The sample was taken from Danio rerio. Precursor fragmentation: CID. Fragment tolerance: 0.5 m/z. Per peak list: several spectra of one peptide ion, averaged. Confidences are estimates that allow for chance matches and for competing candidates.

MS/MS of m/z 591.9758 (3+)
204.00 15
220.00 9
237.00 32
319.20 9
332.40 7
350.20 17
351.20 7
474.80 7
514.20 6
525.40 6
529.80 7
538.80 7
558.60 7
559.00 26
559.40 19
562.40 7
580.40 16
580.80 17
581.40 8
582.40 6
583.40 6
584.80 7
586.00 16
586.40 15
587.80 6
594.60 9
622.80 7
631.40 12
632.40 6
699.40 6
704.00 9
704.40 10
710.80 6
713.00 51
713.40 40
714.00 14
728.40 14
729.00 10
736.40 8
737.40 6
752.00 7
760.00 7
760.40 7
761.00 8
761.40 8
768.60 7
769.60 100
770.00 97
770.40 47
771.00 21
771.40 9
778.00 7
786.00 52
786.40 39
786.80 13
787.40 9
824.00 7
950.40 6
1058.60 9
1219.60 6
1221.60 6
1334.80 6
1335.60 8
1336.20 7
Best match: VHLYSVQGNTLKDDGK (0.99)
Mods: none
Calculated monoisotopic mass: 1772.9057 Da
Labelled peaks:
204.00  y2
237.00  b2
319.20  y3
350.20  b3 or b6^2
559.00  y15^3
586.00  precursor-H2O^3
587.80  y11^2
631.40  y12^2
699.40  b6
704.00  y13-H2O^2
713.00  y13^2
728.40  b13^2
760.40  y14-H2O^2
769.60  y14^2
786.00  b14^2